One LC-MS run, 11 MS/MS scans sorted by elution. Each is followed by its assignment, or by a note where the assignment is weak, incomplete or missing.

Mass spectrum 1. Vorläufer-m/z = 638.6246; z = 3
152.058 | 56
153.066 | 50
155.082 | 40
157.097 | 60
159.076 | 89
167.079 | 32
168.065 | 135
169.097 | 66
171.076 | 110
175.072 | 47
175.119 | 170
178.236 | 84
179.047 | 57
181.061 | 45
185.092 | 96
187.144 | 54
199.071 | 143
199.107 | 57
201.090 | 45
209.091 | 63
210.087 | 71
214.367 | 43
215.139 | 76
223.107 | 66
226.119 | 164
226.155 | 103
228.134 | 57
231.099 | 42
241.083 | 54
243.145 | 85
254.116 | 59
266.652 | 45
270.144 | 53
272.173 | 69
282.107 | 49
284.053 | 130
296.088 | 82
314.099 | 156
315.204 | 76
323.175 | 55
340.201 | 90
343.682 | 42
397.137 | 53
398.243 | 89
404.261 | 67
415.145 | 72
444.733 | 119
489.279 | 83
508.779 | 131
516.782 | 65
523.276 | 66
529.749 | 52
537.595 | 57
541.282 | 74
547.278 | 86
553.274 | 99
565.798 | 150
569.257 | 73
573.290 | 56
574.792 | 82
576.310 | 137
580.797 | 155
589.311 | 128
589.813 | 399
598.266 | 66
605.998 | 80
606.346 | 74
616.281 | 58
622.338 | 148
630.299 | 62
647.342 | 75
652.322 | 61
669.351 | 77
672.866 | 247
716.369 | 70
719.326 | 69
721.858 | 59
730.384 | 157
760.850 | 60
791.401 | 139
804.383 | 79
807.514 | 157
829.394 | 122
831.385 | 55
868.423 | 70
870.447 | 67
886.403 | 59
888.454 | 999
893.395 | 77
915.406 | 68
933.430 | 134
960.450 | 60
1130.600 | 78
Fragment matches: {"b_2": 159.076, "y_1": 175.119, "int GVA": 228.134, "int NKP": 340.201, "y_10^2": 444.733, "y_5": 489.279, "y_11^2": 508.779, "y_12^2": 565.798, "y_6": 576.310, "y_13^2": 622.338, "y_7": 647.342, "y_14^2": 672.866, "y_8-H2O": 716.369, "y_15-NH3^2": 721.858, "y_15^2": 730.384, "y_9": 791.401, "y_10-H2O": 870.447, "y_10": 888.454, "y_12": 1130.600}
Assignment: ASS(ph)EDTLNKPGSASSGVAR (leaning); alternatively AS(ph)SEDTLNKPGSASSGVAR (doubtful)
Observed mass: 1912.852 Da

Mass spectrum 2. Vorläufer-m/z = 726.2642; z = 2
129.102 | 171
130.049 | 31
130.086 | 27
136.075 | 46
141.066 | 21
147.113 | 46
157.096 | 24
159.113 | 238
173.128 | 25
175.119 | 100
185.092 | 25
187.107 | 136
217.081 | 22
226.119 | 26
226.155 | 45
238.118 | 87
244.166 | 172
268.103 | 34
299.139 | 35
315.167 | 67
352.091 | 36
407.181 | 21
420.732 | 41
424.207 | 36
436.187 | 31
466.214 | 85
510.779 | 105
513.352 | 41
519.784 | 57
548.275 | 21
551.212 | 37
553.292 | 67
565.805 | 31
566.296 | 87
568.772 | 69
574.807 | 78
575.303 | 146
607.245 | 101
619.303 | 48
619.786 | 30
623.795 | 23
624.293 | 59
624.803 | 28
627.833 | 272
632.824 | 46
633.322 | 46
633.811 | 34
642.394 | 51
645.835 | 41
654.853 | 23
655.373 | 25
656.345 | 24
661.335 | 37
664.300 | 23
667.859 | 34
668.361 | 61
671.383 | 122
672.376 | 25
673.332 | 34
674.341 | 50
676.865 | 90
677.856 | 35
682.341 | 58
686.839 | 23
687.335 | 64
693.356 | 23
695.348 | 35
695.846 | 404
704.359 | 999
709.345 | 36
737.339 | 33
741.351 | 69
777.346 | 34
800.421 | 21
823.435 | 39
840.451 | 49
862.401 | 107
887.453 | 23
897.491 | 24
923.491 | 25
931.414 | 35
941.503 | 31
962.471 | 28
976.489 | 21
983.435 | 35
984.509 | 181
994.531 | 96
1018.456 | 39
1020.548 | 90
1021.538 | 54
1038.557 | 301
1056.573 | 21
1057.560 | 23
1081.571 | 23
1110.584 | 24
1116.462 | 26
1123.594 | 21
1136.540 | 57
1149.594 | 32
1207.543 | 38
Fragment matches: {"y_1-H2O": 129.102, "y_1-NH3": 130.086, "b_2-H3PO4": 141.066, "y_1": 147.113, "b_3-H3PO4": 238.118, "y_3": 436.187, "y_8-H3PO4^2": 466.214, "y_4": 551.212, "y_10^2": 607.245, "y_5": 664.300, "y_7": 862.401, "y_8-H3PO4": 931.414, "y_9-H3PO4": 1018.456}
Assignment: S(ph)APSS(ph)PTLDC(cam)EK (fairly confident)
Mods: phosphorylation on S1, phosphorylation on S5 and carbamidomethylation on C10 | Calculated monoisotopic mass: 1450.5088 Da | Observed mass: 1450.514 Da | Order taken from the database: S1-A2, P3-S5, P6-T7, C10-E11

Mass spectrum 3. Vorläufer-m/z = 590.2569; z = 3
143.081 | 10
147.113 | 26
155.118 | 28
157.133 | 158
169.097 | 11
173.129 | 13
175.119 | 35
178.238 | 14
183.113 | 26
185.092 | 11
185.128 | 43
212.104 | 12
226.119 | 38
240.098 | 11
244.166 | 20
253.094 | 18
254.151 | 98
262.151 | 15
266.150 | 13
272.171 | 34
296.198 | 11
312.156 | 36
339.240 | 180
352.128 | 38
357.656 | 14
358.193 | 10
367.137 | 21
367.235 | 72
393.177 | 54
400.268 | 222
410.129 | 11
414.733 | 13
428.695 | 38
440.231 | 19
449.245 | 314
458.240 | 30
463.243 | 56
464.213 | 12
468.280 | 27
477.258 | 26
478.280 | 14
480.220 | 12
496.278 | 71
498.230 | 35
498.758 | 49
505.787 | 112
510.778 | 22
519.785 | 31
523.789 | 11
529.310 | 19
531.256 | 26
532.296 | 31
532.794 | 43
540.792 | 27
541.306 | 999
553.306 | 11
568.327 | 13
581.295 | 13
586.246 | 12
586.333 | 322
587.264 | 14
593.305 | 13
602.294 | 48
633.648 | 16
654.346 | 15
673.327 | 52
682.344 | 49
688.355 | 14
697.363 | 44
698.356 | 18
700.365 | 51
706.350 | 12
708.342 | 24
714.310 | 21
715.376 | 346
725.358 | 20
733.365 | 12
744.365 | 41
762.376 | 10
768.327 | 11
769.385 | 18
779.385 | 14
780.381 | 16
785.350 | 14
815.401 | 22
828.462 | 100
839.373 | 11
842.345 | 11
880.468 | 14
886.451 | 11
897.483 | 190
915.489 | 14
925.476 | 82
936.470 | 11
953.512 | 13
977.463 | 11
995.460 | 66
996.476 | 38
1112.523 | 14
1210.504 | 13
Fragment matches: {"y_1": 175.119, "b_2-NH3": 240.098, "y_2": 262.151, "y_5-H3PO4": 531.256, "b_5": 586.246, "y_6-H3PO4": 602.294, "y_7-H3PO4": 673.327, "b_6": 714.310, "y_8-H3PO4": 744.365, "b_7-NH3": 768.327, "b_7": 785.350, "y_9-H3PO4": 815.401, "y_8": 842.345, "y_10-H3PO4": 886.451}
Assignment: QQEEAQAAAAAAS(ph)AESR (leaning); alternatively QQEEAQAAAAAASAES(ph)R (doubtful)
Observed mass: 1767.749 Da

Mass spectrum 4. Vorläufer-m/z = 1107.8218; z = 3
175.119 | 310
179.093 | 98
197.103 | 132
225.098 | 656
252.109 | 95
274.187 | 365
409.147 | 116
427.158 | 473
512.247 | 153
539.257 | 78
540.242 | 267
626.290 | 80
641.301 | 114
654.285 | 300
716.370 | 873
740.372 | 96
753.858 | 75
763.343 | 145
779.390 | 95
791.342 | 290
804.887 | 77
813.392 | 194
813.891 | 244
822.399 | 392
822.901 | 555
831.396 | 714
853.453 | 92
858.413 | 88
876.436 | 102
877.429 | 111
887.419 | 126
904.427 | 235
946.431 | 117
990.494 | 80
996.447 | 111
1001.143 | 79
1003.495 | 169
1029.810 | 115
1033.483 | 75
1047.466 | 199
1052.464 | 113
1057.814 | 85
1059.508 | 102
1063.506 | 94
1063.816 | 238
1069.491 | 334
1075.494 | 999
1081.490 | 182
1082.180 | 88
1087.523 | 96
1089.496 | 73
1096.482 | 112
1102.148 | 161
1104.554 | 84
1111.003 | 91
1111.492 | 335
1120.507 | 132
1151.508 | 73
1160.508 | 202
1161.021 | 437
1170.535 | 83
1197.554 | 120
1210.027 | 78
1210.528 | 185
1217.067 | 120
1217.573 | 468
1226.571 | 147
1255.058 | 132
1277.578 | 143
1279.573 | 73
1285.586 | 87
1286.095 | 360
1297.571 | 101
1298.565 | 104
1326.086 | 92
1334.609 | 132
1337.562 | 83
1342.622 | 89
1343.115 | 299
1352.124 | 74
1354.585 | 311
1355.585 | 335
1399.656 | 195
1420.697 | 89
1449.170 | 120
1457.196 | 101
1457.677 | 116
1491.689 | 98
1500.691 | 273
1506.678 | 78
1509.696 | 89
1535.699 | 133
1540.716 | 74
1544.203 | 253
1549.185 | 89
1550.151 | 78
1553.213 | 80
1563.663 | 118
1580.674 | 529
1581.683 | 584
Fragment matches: {"y_1": 175.119, "a_2": 197.103, "b_2": 225.098, "int NH": 252.109, "y_2": 274.187, "b_4-H2O": 409.147, "b_4": 427.158, "a_5": 512.247, "b_5": 540.242, "a_6": 626.290, "b_6": 654.285, "y_6": 716.370, "a_7": 763.343, "b_7": 791.342, "y_7-H2O": 813.392, "b_15-H3PO4^2": 822.399, "b_15-H3PO4^2 13C": 822.901, "y_7": 831.396, "a_8": 876.436, "b_8": 904.427, "y_8": 946.431, "y_18-H3PO4^2": 996.447, "b_9": 1003.495, "y_9": 1047.466, "b_10-NH3": 1087.523, "parent-NH3^3": 1102.148, "b_10": 1104.554, "y_10": 1210.528, "y_22-H3PO4^2": 1217.067, "y_23-H3PO4^2": 1285.586, "y_11": 1297.571, "y_11 13C": 1298.565, "y_12-NH3": 1337.562, "y_24-H3PO4^2": 1342.622, "y_12": 1354.585, "y_12 13C": 1355.585, "y_27^2": 1549.185, "y_14-NH3": 1563.663, "y_14": 1580.674, "y_14 13C": 1581.683}
Assignment: HSSDINHLVTQGRES(ph)PEGSYTDDANQEVR (fairly confident)
Mods: phosphorylation on S15 | Calculated monoisotopic mass: 3320.4331 Da | Observed mass: 3320.444 Da | Order taken from the database: H1-S2, S3-D4, Q11-S15, P16-E17, A24-E27

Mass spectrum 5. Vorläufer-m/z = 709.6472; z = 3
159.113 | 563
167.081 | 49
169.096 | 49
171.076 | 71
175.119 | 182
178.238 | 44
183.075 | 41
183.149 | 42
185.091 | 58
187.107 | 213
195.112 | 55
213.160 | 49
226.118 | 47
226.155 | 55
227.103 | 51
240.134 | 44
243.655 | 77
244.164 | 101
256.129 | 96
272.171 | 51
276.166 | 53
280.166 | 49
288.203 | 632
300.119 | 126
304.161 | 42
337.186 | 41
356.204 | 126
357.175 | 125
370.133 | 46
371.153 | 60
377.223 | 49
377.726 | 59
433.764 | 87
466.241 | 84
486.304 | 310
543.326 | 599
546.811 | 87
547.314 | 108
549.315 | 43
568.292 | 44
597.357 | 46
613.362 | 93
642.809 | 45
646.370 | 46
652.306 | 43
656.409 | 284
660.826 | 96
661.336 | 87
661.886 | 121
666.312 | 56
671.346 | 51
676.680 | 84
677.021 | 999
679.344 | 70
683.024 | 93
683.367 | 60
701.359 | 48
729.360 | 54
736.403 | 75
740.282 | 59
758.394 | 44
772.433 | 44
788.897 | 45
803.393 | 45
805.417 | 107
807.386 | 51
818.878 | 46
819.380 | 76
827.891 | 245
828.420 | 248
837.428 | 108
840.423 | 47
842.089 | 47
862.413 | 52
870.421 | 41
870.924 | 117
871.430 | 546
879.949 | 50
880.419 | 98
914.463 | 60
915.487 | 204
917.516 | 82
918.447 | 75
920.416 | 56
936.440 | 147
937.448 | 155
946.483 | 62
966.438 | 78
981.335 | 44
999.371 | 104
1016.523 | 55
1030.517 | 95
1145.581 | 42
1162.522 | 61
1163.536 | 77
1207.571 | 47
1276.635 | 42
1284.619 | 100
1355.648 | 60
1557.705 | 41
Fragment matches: {"a_2": 159.113, "b_2-H2O": 169.096, "y_1": 175.119, "b_2": 187.107, "y_4^2": 243.655, "b_3-H2O": 256.129, "y_2": 276.166, "int PSD": 300.119, "b_4-H2O": 357.175, "int PSDA": 371.153, "y_4": 486.304, "y_5": 543.326, "y_13-H3PO4^2": 642.809, "y_6": 656.409, "y_17-H3PO4^2": 827.891, "y_9": 915.487, "y_10": 1030.517, "y_13-H3PO4": 1284.619, "y_14-H3PO4": 1355.648, "y_16-H3PO4": 1557.705}
Assignment: SVSTPSDAGS(ph)QDSGDLGPLTR (fairly confident)
Mods: phosphorylation on S10 | Calculated monoisotopic mass: 2125.9165 Da | Observed mass: 2125.920 Da | Order taken from the database: S1-V2, S3-Q11, S13-D15, P18-L19

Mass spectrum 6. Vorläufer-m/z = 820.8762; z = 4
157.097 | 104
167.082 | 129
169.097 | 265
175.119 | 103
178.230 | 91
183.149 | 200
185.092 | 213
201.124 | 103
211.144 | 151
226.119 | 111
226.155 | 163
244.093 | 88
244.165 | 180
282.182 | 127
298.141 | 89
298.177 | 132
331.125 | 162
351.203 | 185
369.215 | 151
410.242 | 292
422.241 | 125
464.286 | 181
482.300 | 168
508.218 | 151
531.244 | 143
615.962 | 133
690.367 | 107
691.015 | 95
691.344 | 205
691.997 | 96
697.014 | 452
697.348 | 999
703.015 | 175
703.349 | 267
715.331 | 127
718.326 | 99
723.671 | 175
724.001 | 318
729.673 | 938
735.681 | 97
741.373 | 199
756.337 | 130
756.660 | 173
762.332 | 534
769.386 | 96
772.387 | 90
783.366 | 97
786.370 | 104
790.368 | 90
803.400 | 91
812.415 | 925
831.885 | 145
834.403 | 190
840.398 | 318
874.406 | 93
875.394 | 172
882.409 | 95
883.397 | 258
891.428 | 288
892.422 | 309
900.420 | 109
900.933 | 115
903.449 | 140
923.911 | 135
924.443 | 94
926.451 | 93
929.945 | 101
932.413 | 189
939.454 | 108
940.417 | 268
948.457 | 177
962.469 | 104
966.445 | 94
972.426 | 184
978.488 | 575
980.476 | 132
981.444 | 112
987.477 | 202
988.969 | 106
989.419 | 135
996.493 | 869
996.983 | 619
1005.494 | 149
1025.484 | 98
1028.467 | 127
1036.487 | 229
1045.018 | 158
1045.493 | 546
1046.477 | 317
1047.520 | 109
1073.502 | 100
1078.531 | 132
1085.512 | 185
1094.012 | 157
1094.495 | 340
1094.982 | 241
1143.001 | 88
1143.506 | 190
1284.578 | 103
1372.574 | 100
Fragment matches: {"y_3-H3PO4^2": 157.097, "b_2": 169.097, "y_2-H2O": 226.155, "y_2": 244.165, "b_3": 282.182, "int PIS": 298.177, "int SQD": 331.125, "b_4-H2O": 351.203, "b_4": 369.215, "y_4-H3PO4": 410.242, "int PPLN": 422.241, "b_5-H2O": 464.286, "b_5": 482.300, "y_4": 508.218, "y_20^3": 762.332, "b_8": 812.415, "y_16-H3PO4^2": 883.397, "y_7-H2O": 903.449, "y_17-H3PO4^2": 940.417, "b_10-H2O": 978.488, "b_10": 996.493, "y_8": 1036.487, "y_19-H3PO4^2": 1045.493, "y_20-H3PO4^2": 1094.012, "y_20^2": 1143.001, "y_20^2 13C": 1143.506}
Assignment: APISLSQDPSPPLNGSTTS(ph)C(cam)GPDRRTPS(ph)PK (doubtful); alternatively APISLSQDPSPPLNGS(ph)TTSC(cam)GPDRRTPS(ph)PK (doubtful); alternatively APISLSQDPSPPLNGSTTSC(cam)GPDRRT(ph)PS(ph)PK (doubtful); alternatively APISLSQDPSPPLNGSTT(ph)SC(cam)GPDRRTPS(ph)PK (doubtful)
Observed mass: 3279.476 Da

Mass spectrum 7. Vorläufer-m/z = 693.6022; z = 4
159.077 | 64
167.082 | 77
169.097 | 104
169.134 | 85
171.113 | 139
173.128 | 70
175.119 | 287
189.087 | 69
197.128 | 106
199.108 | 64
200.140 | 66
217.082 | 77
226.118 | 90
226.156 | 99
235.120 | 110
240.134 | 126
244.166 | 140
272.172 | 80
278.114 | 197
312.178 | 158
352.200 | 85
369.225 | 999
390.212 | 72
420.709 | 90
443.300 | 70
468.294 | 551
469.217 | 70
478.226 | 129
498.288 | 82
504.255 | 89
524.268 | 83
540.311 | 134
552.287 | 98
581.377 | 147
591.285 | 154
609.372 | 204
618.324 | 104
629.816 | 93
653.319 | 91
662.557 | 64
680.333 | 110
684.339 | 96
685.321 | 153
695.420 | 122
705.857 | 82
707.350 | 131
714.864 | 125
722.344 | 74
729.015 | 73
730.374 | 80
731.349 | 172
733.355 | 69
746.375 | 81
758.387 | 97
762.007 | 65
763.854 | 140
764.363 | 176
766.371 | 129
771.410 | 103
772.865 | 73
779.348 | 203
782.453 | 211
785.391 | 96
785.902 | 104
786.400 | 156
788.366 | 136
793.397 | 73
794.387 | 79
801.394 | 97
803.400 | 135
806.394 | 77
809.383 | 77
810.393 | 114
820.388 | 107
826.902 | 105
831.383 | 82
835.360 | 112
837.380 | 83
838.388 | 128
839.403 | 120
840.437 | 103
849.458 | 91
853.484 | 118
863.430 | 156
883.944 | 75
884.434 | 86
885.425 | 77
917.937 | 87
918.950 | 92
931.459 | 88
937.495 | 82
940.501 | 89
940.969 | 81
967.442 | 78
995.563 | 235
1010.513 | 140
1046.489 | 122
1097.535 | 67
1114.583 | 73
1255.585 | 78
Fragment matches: {"b_2": 171.113, "y_1": 175.119, "b_3-H2O": 240.134, "y_2": 272.172, "y_3-NH3": 352.200, "y_3": 369.225, "y_4": 468.294, "y_5": 581.377, "y_6": 695.420, "b_15^2": 722.344, "b_16-H2O^2": 763.854, "b_16^2": 772.865, "y_7": 782.453, "b_17-H2O^2": 820.388, "y_8": 853.484, "y_11": 1114.583}
Assignment: AVSSPPTS(ph)PRPGSAATISSSASNIVPPR (doubtful); alternatively AVSS(ph)PPTSPRPGSAATISSSASNIVPPR (doubtful); alternatively AVS(ph)SPPTSPRPGSAATISSSASNIVPPR (doubtful); alternatively AVSSPPTSPRPGS(ph)AATISSSASNIVPPR (doubtful)
Observed mass: 2770.380 Da

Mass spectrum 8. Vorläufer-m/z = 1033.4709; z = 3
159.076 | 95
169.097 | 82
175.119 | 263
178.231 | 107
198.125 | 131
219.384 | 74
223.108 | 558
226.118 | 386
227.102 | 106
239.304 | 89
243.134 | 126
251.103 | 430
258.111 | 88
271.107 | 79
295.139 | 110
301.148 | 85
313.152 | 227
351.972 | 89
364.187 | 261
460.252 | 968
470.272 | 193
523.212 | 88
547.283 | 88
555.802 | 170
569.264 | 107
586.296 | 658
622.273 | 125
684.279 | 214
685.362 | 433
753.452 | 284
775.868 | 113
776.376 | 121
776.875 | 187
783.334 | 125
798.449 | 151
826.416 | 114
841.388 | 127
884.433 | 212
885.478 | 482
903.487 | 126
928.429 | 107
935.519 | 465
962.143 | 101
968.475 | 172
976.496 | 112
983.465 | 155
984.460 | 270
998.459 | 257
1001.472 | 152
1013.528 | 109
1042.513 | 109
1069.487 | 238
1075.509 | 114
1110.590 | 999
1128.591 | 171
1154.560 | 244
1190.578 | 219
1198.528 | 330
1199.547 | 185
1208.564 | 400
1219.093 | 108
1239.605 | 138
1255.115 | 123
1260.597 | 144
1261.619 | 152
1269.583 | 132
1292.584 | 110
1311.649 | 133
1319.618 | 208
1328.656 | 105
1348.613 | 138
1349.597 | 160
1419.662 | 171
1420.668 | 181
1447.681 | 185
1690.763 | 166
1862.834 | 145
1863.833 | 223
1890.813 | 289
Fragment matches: {"int AP": 169.097, "y_1": 175.119, "int PQ-CO": 198.125, "a_2": 223.108, "int PQ": 226.118, "int PE": 227.102, "int LE": 243.134, "b_2": 251.103, "int PQS-H2O": 295.139, "int PQS": 313.152, "b_3": 364.187, "y_4": 460.252, "y_11-H3PO4^2": 555.802, "y_6-H3PO4": 586.296, "b_5": 622.273, "y_6": 684.279, "y_7-H3PO4": 685.362, "y_7": 783.334, "y_8-H3PO4": 798.449, "y_9-H3PO4": 885.478, "y_9": 983.465, "y_10-H3PO4": 1013.528, "b_9": 1075.509, "y_11-H3PO4": 1110.590, "y_22-H3PO4^2": 1154.560, "y_11-H2O": 1190.578, "b_22-NH3^2": 1199.547, "y_11": 1208.564, "y_12-H2O": 1319.618, "b_12": 1348.613, "b_13": 1447.681, "b_15": 1690.763, "a_17": 1862.834, "a_17 13C": 1863.833, "b_17": 1890.813}
Assignment: SYLEEAPERSEGVQDAEPQSLVGS(ph)PSTR (confident)
Mods: phosphorylation on S24 | Calculated monoisotopic mass: 3097.3877 Da | Observed mass: 3097.391 Da | Order taken from the database: S1-Y2, A6-R9, S10-G12, Q14-D15, A16-E17, P18-Q19, S20-L21, G23-S24, P25-T27

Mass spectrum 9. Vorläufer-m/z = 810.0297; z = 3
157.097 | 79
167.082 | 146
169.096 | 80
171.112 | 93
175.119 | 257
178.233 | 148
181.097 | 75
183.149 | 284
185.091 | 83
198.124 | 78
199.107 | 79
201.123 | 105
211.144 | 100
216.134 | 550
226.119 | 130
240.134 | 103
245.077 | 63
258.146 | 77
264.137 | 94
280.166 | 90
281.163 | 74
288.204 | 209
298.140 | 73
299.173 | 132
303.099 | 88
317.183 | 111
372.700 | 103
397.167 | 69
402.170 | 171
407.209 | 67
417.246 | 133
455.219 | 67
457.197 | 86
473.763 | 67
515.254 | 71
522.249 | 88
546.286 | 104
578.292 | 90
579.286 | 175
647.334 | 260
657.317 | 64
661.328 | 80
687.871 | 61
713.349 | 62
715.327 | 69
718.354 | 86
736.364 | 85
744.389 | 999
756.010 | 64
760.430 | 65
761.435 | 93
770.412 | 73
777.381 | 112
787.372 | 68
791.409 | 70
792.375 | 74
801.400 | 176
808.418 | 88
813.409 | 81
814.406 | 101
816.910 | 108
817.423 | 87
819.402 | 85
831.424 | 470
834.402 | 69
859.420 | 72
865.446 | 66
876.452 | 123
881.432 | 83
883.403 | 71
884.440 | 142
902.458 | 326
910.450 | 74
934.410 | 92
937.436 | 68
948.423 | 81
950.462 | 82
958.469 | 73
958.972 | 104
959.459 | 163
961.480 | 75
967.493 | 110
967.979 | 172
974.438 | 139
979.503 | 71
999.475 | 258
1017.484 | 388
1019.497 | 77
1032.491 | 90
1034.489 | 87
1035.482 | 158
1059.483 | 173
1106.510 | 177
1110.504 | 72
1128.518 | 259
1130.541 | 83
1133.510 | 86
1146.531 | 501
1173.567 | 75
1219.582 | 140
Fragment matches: {"int SP-CO": 157.097, "int SP-H2O": 167.082, "y_1": 175.119, "int PI-CO": 183.149, "int SP": 185.091, "b_2-H2O": 198.124, "b_2-NH3": 199.107, "int PI": 211.144, "b_2": 216.134, "int ED": 245.077, "y_2": 288.204, "b_3-H2O": 299.173, "b_3": 317.183, "y_6^2": 372.700, "y_7-H2O^2": 407.209, "y_3": 417.246, "y_4": 546.286, "y_5": 647.334, "b_12-H3PO4^2": 657.317, "y_13-H3PO4^2": 713.349, "y_6": 744.389, "parent-H3PO4^3": 777.381, "y_7-H2O": 813.409, "y_7-NH3": 814.406, "y_7": 831.424, "y_8-H2O": 884.440, "y_8": 902.458, "b_9-H3PO4": 974.438, "y_9-H2O": 999.475, "y_9": 1017.484, "y_10-H2O": 1128.518, "y_10": 1146.531}
Assignment: SKTPPS(ph)NLS(ph)PIEDASPTEELR (leaning); alternatively SKT(ph)PPSNLS(ph)PIEDASPTEELR (doubtful)
Observed mass: 2427.067 Da

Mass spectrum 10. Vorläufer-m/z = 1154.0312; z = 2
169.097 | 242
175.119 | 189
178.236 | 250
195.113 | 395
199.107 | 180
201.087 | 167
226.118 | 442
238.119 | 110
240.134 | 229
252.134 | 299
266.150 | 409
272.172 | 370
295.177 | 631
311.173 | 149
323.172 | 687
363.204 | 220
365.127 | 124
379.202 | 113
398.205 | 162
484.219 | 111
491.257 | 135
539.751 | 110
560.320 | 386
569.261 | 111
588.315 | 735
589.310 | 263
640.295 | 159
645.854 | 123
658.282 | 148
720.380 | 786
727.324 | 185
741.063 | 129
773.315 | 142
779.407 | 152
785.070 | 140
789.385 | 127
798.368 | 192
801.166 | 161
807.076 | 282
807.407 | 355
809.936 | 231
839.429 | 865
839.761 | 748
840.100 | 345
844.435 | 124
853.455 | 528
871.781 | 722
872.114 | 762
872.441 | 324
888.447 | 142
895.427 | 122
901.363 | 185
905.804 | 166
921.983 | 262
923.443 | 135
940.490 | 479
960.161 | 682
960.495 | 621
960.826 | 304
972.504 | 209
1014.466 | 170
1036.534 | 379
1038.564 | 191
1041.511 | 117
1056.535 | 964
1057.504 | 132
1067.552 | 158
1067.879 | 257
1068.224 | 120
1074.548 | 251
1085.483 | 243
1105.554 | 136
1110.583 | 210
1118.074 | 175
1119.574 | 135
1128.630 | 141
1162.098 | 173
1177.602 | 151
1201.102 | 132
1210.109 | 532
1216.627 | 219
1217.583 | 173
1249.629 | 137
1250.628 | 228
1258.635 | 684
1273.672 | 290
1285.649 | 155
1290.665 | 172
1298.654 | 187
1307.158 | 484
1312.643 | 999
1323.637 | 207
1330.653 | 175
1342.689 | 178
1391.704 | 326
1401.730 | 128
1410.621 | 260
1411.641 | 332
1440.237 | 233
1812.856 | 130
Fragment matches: {"y_1": 175.119, "b_3-H2O": 238.119, "y_2": 272.172, "b_5": 398.205, "b_8": 727.324, "b_9": 798.368, "y_11-H3PO4": 1312.643, "y_11": 1410.621}
Assignment: ASPAAAEEAVPEWASC(cam)LKS(ph)PR (fairly confident)
Mods: carbamidomethylation on C16 and phosphorylation on S19 | Calculated monoisotopic mass: 2306.0402 Da | Observed mass: 2306.048 Da | Order taken from the database: A1-A5, A6-E8, P11-S19

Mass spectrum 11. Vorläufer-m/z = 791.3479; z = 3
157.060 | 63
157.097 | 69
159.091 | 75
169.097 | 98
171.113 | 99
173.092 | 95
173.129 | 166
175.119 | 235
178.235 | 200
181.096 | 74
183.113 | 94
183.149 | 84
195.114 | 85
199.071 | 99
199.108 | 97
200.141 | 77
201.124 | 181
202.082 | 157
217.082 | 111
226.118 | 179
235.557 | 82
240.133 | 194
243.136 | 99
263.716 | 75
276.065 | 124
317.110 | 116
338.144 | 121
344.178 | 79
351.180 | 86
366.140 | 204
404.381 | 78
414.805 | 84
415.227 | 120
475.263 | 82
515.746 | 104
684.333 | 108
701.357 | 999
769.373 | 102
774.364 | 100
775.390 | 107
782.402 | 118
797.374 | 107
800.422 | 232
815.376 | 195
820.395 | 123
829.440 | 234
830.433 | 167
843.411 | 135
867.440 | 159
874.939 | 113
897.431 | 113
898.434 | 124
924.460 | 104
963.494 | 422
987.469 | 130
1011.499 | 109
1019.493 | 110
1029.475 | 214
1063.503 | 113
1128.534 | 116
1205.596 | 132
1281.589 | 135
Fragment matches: {"y_1": 175.119, "y_6^2": 351.180, "b_4-H2O": 366.140, "y_4": 475.263, "y_6-NH3": 684.333, "y_6": 701.357, "y_7-H2O": 782.402, "y_7": 800.422, "y_8": 963.494, "y_10": 1205.596}
Assignment: (pyro)-QNSATESADS(ph)IEIYVPEAQTR (doubtful); alternatively (pyro)-QNS(ph)ATESADSIEIYVPEAQTR (doubtful); alternatively (pyro)-QNSATES(ph)ADSIEIYVPEAQTR (doubtful); alternatively (pyro)-QNSAT(ph)ESADSIEIYVPEAQTR (doubtful)
Observed mass: 2371.022 Da

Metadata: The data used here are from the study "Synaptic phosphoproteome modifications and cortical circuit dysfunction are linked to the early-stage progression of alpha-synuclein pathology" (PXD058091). Species sampled: Mus musculus. The digest was prepared with trypsin. The peptide ions were fragmented by HCD; the mass spectrometer was Orbitrap Fusion Lumos.